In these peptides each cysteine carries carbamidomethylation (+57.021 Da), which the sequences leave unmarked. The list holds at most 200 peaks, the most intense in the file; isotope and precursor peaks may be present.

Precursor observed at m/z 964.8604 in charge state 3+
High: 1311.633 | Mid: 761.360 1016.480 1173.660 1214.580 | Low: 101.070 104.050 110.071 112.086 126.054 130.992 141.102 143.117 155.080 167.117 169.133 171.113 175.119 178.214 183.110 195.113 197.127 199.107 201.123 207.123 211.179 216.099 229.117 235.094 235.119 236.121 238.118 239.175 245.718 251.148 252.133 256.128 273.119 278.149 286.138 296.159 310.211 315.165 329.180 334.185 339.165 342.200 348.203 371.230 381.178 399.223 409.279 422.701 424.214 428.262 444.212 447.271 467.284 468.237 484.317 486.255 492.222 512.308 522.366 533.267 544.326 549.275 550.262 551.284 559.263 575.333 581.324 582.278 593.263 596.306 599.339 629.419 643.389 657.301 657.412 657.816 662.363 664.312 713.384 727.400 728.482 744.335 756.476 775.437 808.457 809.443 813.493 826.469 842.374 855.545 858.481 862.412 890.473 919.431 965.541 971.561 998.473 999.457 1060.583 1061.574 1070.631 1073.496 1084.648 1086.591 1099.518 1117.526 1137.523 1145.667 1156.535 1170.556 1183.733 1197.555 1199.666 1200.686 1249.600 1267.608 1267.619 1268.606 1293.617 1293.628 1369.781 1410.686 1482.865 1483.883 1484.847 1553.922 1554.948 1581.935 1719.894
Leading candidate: GIIDLSQVPHLPVLVPPTPGTPATAMDR
Assignment confidence: 0.99
Other candidates: none close
Mods: none
Chemical formula: C130H214N34O38S
Calculated mass: 2891.5579 Da
Share of listed intensity explained: 79%
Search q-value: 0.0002
Measured neutral mass: 2891.559 Da
Residues whose order the peaks leave open: G1-I2, I3-D4, P9-H10, P12-V13, A23-T24, A25-D27
Ion assignments:
1311.63  y13
1016.48  y10
1214.58  y12
1173.66  b11
761.36  y7
235.12  PH internal
1581.94  b15
296.16  PPT internal
1117.53  y11
175.12  y1
657.41  PHLPVL internal
348.20  PHL internal
171.11  b2
998.47  y10-H2O
919.43  y9
399.22  b4
826.47  b8
1482.87  b14
1145.67  a11
1293.63  y13-H2O
544.33  PHLPV internal
143.12  a2
1060.58  b10
199.11  PT internal
1369.78  b13
195.11  PP internal
422.70  y8-H2O++
256.13  TPG internal
862.41  y8
550.26  y11-H2O++
512.31  b5
229.12  ID internal
310.21  LPV internal
599.34  b6
447.27  VPHL internal
559.26  y11++
551.28  PPTPGT internal
197.13  VP internal
999.46  y10-NH3
409.28  PVLV internal
155.08  PG internal
809.44  b8-NH3
278.15  PPT-H2O internal
808.46  b8-H2O
1719.89  y17
273.12  y2-NH3
492.22  y4
167.12  PP-CO internal
201.12  LS internal
169.13  VP-CO internal
727.40  b7
238.12  TPG-H2O internal
371.23  a4
342.20  IID internal
334.19  VPH internal
744.34  y7-NH3
251.15  HL internal
216.10  SQ internal
236.12  PH internal iso1
1197.56  y12-NH3
329.18  LSQ internal
581.32  b6-H2O
1099.52  y11-H2O
664.31  y6
315.17  SQV internal
207.12  PH-CO internal
110.07  immonium H
101.07  immonium Q
112.09  immonium R-NH3

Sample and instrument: The peptides result from digestion with trypsin. The experiment used Orbitrap Fusion Lumos as its mass spectrometer.